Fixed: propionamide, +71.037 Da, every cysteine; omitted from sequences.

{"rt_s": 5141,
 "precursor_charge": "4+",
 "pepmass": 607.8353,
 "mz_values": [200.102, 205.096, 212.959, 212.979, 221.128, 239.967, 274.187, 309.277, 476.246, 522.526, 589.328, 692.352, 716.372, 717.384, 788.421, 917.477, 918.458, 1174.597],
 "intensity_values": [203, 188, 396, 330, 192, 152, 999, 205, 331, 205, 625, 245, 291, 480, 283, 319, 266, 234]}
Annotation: 274.187 y2 +VR | 476.246 y4 +SD | 589.328 y5 +L | 717.384 y6 +Q | 788.421 y7 +A | 917.477 y8 +E | 1174.597 y11 +SGI | 205.096 b2 +FG | 716.372 b7 | 200.102 internal AQ
Top candidate: FGAQLAQIQALISGIEAQLSDVR
Posterior probability: 90%
Not ruled out: none in contention
Modified residues: none
Molecular formula: C107H178N30O34
Theoretical neutral mass: 2427.3122 Da
Backbone bonds with an ion: 9 of 22
Protein match: Keratin, type I cytoskeletal 19 (KRT19, P08728)
Precursor neutral mass: 2427.312 Da
Order not shown by the fragments: F1-G2, A3-Q7, I8-I12, S13-I15, S20-D21, V22-R23

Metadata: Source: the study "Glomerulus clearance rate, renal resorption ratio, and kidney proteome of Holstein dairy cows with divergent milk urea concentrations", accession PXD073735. Derived from Bos taurus. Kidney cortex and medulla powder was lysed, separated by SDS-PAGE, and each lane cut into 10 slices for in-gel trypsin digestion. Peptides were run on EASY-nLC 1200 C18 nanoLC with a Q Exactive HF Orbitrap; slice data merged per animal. Sample details: strain: German Holstein; material: kidney cortex and medulla; medium: total mixed ration, 15% crude protein. Protease used: trypsin. Spectra were acquired on Q Exactive HF.